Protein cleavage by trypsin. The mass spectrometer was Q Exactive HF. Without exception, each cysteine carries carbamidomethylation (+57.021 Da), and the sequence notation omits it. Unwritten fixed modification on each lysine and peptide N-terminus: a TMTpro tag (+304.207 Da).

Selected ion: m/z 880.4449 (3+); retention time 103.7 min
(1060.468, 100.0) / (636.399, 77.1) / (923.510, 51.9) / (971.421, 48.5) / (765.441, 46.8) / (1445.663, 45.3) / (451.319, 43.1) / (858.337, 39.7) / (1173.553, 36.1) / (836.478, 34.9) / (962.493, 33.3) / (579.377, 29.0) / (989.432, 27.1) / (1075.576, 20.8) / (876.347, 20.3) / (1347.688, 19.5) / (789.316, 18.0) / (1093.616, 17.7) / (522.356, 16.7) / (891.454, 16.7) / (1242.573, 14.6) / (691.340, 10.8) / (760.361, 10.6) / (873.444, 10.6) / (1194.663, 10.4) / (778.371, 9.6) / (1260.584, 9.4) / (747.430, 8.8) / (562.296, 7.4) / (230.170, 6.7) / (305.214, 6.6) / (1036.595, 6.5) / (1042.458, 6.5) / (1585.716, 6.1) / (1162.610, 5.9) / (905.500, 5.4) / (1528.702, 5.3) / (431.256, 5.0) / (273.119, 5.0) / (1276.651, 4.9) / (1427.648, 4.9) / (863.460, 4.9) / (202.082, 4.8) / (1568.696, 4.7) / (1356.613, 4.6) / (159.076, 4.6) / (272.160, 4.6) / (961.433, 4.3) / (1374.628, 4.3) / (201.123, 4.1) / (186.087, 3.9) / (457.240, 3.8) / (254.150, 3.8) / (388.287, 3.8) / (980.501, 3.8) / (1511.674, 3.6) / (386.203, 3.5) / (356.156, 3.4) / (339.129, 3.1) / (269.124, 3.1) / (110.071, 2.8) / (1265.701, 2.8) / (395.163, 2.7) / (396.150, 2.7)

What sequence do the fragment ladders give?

From precursor m/z 880.4449 and charge 3+, the neutral mass comes to 2638.313 Da.

Series: y; read from: C-terminus; start: water plus a proton (19.018):
y1 451.319: +432.301 = K(+304.21)
y2 522.356: +71.037 = A
y3 579.377: +57.021 = G
y4 636.399: +57.022 = G
y5 765.441: +129.042 = E
y6 836.478: +71.037 = A
y7 923.510: +87.032 = S
y8 1036.595: +113.085 = L/I
y9 1093.616: +57.021 = G
y10 1194.663: +101.047 = T
y11 1265.701: +71.038 = A
Mass difference, last y ion to MH+: 1373.62 = a gap (residues unknown)

Reading from the N-terminal end, the b series starts at a proton (1.007):
b? 789.316: +788.309 = a gap (residues unknown)
b? 876.347: +87.031 = S
b? 989.432: +113.085 = L/I
b? 1060.468: +71.036 = A
b? 1173.553: +113.085 = L/I
b? 1260.584: +87.031 = S
b? 1374.628: +114.044 = N
b? 1445.663: +71.035 = A

Reading, N- to C-terminus: <gap 788.309>SLALSNATGLSAEGGAK (unresolved stretches are given as masses). L is written for L/I.

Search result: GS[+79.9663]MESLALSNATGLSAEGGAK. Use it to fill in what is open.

788.309 = [+304.2071]-GS[+79.9663]ME (calculated 788.310)
The peptide's calculated mass is 2638.317 Da.

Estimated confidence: very high, 99%
Peak labels: 451.32 [y1 +K], 522.36 [y2 +A], 579.38 [y3 +G], 636.40 [y4 +G], 765.44 [y5 +E], 836.48 [y6 +A], 923.51 [y7 +S], 1036.60 [y8 +L], 1093.62 [y9 +G], 1194.66 [y10 +T], 1265.70 [y11 +A], 789.32 [b4], 876.35 [b5 +S], 989.43 [b6 +L], 1060.47 [b7 +A], 1173.55 [b8 +L], 1260.58 [b9 +S], 1374.63 [b10 +N], 1445.66 [b11 +A], 747.43 [y5-H2O], 905.50 [y7-H2O], 431.26 [b2-H3PO4], 562.30 [b3-H3PO4], 691.34 [b4-H3PO4], 778.37 [b5-H3PO4], 858.34 [b5-H2O], 891.45 [b6-H3PO4], 971.42 [b6-H2O], 962.49 [b7-H3PO4], 1042.46 [b7-H2O], 1075.58 [b8-H3PO4], 1162.61 [b9-H3PO4], 1242.57 [b9-H2O], 1276.65 [b10-H3PO4], 1356.61 [b10-H2O], 1347.69 [b11-H3PO4], 1427.65 [b11-H2O], 1528.70 [b12-H2O], 1585.72 [b13-H2O], 961.43 [a6], 159.08 [int(TG)], 186.09 [int(NA)], 201.12 [int(SL)], 202.08 [int(SN)], 254.15 [int(SLA-H2O)], 272.16 [int(SLA)], 273.12 [int(SNA)], 386.20 [int(ALSN)], 305.21 [cleaved tag]